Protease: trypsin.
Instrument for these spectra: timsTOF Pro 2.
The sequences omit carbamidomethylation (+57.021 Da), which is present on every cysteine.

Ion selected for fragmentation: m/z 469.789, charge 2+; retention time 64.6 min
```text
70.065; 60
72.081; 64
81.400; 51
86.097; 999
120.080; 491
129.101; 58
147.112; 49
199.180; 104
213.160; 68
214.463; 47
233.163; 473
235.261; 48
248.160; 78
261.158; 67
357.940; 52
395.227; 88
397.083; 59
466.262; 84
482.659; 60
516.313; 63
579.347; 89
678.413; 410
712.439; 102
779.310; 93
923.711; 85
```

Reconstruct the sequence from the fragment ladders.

The neutral mass calculated from the precursor m/z 469.789 and charge 2+ is 937.563 Da.

The y ladder begins at 19.018 (water plus a proton) and is read from the C-terminus:
y1 147.112: +128.094 = K
y2 248.160: +101.048 = T
y3 395.227: +147.067 = F
y4 466.262: +71.035 = A
y5 579.347: +113.085 = L/I
y6 678.413: +99.066 = V
Step from the last y ion to MH+: 260.16 = a mass that would fit F + L/I

Reading, N- to C-terminus: [260.16]VLAFTK (unresolved stretches are given as masses). I and L are not distinguished.

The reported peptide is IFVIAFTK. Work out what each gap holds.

The gap of 260.16 is IF, calculated 260.152.
Total: 937.564 Da calculated, 937.563 Da from the precursor.

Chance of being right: 0.99
Assigned peaks: immonium V 72.081 | immonium L/I 86.097 | immonium F 120.080 | y1-H2O 129.101 | y1 147.112 | int(VI) 213.160 | a2 233.163 | y2 248.160 | b2 261.158 | y3 395.227 | y4 466.262 | y5 579.347 | y6 678.413